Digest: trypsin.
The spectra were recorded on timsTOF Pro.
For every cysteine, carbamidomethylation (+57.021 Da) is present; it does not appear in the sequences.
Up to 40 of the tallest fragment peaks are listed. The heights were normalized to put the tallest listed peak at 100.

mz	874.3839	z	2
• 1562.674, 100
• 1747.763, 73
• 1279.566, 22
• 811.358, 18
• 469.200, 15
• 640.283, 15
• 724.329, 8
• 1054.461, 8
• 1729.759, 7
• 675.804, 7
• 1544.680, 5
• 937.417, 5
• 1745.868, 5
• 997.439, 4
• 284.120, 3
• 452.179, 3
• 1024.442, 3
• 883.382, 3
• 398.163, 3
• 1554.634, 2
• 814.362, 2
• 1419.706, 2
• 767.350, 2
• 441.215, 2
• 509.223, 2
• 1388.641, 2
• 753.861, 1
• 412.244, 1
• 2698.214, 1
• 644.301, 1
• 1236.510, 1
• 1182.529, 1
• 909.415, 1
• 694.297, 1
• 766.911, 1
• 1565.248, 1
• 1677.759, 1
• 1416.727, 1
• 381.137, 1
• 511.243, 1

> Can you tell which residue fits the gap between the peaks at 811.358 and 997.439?
The gap is 186.081, which matches tryptophan (W), residue mass 186.079.

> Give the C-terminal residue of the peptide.
That is lysine (K).

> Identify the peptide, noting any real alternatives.
ANPDAPQGWSPDAMYK
Certainty: 0.99

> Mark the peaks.
* 441.215 = y3
* 724.329 = y6
* 811.358 = y7
* 997.439 = y8
* 1054.461 = y9
* 1182.529 = y10
* 1279.566 = y11
* 640.283 = y11²⁺
* 675.804 = y12²⁺
* 1562.674 = y14
* 398.163 = b4
* 469.200 = b5
* 694.297 = b7
* 937.417 = b9
* 1024.442 = b10
* 1236.510 = b12
* 1544.680 = y14-H2O
* 381.137 = b4-NH3
* 452.179 = b5-NH3
* 909.415 = a9
* 1747.763 = p
* 284.120 = int. PDA

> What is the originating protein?
Mitochondrial import inner membrane translocase subunit TIM50 (PDIGIT_LOCUS7857, A0A9W4XK09), residues 216 to 231.

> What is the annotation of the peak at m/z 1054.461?
m/z 1054.461: y9, the last 9 residues (GWSPDAMYK), charge 1+.

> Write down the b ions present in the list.
b4, b5, b7, b9, b10 and b12.

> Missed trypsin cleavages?
None.